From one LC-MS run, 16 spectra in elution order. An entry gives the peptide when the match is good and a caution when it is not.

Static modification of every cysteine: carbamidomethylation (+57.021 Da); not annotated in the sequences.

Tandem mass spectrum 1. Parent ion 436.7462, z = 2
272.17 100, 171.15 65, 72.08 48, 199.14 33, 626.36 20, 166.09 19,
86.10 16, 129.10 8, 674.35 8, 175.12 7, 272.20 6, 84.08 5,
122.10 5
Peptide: VVVSTDPR (prob. 90%)
Mods: none
Share of listed intensity explained: 77%
Matched peaks:
72.08	imm(V)
171.15	a2+
175.12	y1+
199.14	b2+
272.17	y2+
674.35	y6+

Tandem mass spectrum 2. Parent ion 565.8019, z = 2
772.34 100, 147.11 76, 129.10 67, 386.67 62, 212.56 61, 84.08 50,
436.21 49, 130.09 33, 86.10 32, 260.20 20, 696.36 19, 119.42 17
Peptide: SREFHDVLK (prob. 90%)
Mods: none
Share of listed intensity explained: 83%
Matched peaks:
84.08	imm(K-NH3)
86.10	imm(L/I)
129.10	y1-H2O+
130.09	y1-NH3+
147.11	y1+
260.20	y2+
386.67	b6++
436.21	b7++
772.34	b6+

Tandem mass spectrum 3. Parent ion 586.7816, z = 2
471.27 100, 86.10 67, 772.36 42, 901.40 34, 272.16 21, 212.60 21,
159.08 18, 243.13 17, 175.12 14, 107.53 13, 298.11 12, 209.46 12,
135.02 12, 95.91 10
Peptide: SALEADDPAQR (prob. 99%)
Mods: none
Share of listed intensity explained: 80%
Matched peaks:
86.10	imm(L/I)
159.08	b2+
175.12	y1+
243.13	internal-LE
272.16	b3+
471.27	y4+
772.36	y7+
901.40	y8+

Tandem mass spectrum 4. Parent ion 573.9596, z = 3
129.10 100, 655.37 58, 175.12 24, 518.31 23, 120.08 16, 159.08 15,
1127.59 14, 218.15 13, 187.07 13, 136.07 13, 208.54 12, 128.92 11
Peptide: DAMKFPDFIHSQKR (prob. 90%)
Mods: none
Share of listed intensity explained: 52%
Matched peaks:
120.08	imm(F)
159.08	a2+
175.12	y1+
187.07	b2+
518.31	y4+
655.37	y5+
1127.59	y9+

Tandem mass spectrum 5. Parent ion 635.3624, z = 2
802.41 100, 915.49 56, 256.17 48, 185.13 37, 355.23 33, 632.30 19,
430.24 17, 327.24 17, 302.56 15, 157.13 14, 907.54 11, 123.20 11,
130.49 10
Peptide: IAAVLGISDSAPR (prob. 99%)
Mods: none
Share of listed intensity explained: 88%
Matched peaks:
157.13	a2+
185.13	b2+
256.17	b3+
327.24	a4+
355.23	b4+
430.24	y4+
632.30	y6+
802.41	y8+
915.49	y9+

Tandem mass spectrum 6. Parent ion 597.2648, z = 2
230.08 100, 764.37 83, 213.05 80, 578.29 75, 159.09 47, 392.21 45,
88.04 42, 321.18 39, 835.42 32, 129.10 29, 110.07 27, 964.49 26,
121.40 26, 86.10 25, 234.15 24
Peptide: DNEAWWASSK (prob. 99%)
Mods: none
Share of listed intensity explained: 81%
Matched peaks:
88.04	a1+
129.10	y1-H2O+
159.09	imm(W)
213.05	b2-NH3+
230.08	b2+
234.15	y2+
321.18	y3+
392.21	y4+
578.29	y5+
764.37	y6+

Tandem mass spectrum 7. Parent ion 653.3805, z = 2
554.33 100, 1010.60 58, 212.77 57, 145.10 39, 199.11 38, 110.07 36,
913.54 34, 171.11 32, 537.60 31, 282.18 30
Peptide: PTPPAIIALQER (prob. 90%)
Mods: none
Share of listed intensity explained: 64%
Matched peaks:
171.11	a2+
199.11	b2+
282.18	internal-PAI
554.33	y10++
913.54	y8+
1010.60	y9+

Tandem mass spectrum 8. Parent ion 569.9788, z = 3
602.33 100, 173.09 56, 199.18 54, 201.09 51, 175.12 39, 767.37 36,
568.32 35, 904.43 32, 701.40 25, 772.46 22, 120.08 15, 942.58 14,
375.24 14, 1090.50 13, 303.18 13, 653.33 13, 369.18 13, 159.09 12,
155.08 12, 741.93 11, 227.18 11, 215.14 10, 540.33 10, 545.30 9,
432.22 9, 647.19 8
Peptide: FLHGLPGVDAVGLEQR (prob. 90%)
Mods: none
Share of listed intensity explained: 42%
Matched peaks:
120.08	imm(F)
175.12	y1+
303.18	y2+
369.18	internal-PGVD
432.22	y3+
540.33	a5+
545.30	y4+
568.32	b5+
602.33	y5+
701.40	y6+
Another precursor seems to contribute: AEITGFWHNYDSLR (3+, m/z 570.27): b2+ 201.09, y3+ 375.24, y5+ 653.33, y6+ 767.37, y7+ 904.43

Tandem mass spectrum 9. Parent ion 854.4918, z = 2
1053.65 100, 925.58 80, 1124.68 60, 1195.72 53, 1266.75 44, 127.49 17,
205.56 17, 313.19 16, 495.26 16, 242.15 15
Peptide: EAIQAAAGAPVQLTVLR (prob. 90%)
Mods: none
Share of listed intensity explained: 92%
Matched peaks:
242.15	internal-IQ
313.19	internal-AIQ
495.26	b5-H2O+
925.58	y8+
1053.65	y10+
1124.68	y11+
1195.72	y12+
1266.75	y13+

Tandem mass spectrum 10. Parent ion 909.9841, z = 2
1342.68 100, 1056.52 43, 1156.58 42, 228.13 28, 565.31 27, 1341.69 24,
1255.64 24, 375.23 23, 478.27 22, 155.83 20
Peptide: VGAIHSVVFGGFSADSLR (prob. 85%)
Mods: none
Share of listed intensity explained: 47%
Matched peaks:
228.13	b3+
375.23	y3+
478.27	b5+
565.31	b6+
1056.52	y10+
1341.69	y13+

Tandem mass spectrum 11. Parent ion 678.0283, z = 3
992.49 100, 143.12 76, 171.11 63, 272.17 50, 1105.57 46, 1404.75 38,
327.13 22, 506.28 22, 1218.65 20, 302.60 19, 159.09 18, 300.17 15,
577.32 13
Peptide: VAEGSAIWLLAQDTAPHPR (prob. 90%)
Mods: none
Share of listed intensity explained: 92%
Matched peaks:
143.12	a2+
159.09	imm(W)
171.11	b2+
272.17	y2+
300.17	internal-IW
506.28	y4+
577.32	y5+
992.49	y9+
1105.57	y10+
1218.65	y11+
1404.75	y12+

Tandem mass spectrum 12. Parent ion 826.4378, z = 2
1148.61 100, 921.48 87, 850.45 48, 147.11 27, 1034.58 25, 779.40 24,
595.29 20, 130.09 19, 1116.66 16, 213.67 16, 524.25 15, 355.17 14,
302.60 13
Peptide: TTTSINLAAALAEYGR (prob. 90%)
Mods: none
Share of listed intensity explained: 75%
Matched peaks:
524.25	y4+
595.29	y5+
779.40	y7+
850.45	y8+
921.48	y9+
1034.58	y10+
1148.61	y11+

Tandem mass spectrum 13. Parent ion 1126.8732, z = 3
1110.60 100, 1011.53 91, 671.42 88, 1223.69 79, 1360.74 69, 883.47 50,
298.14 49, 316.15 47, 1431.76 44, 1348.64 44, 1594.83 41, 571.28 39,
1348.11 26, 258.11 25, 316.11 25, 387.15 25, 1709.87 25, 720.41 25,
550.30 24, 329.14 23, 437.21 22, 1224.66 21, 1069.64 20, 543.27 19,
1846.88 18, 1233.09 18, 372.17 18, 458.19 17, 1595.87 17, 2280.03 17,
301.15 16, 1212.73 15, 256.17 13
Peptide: IAAGEELTETEQEMHDYAHLVQYAVIFDR (prob. 99%)
Mods: none
Share of listed intensity explained: 63%
Matched peaks:
256.17	b3+
258.11	internal-EQ
316.11	internal-GEE
387.15	internal-EQE
437.21	y3+
550.30	y4+
571.28	b6+
720.41	y6+
883.47	y7+
1011.53	y8+
1110.60	y9+
1223.69	y10+
1233.09	y20++
1348.11	y22++
1360.74	y11+
1431.76	y12+
1594.83	y13+
1709.87	y14+

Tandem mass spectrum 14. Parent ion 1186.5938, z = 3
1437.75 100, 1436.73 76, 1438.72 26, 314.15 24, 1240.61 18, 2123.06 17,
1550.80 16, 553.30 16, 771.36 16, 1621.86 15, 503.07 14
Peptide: AAGVLGGGGGGRDDVAQGGGADAAALPAALEAISQELHSA (prob. 60%)
Matched peaks:
314.15	y3+
771.36	y7+
1436.73	y14+
1437.75	b34++
1438.72	b17+

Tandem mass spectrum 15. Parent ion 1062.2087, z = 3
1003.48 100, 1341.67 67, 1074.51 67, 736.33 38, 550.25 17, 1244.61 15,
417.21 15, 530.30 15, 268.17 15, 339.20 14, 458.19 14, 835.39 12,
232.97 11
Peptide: SISFLLGDGAGAALIGPSDTPGIAPAVWGSDGSK (prob. 60%)
Matched peaks:
268.17	internal-IGP
339.20	internal-PGIA
417.21	b4-H2O+
530.30	b5-H2O+
550.25	y6+
736.33	y7+
835.39	y8+
1003.48	y10+
1074.51	y11+
1244.61	y13+
1341.67	y14+

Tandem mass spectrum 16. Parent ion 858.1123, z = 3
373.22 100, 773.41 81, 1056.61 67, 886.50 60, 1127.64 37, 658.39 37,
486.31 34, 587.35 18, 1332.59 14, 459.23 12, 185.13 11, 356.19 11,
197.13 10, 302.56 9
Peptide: VATPVFDGASEEEIAGLLDATIPTR (prob. 90%)
Mods: none
Share of listed intensity explained: 98%
Matched peaks:
185.13	internal-IA
197.13	internal-PV
356.19	y3-NH3+
373.22	y3+
459.23	internal-PVFD
486.31	y4+
587.35	y5+
658.39	y6+
773.41	y7+
886.50	y8+
1056.61	y10+
1127.64	y11+
1332.59	b13+

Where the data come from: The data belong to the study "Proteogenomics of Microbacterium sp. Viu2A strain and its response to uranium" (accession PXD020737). Source organism: Microbacterium sp. Sample conditions: strain: Viu2A. The peptides result from digestion with trypsin. What were the spectra measured on? Q Exactive HF.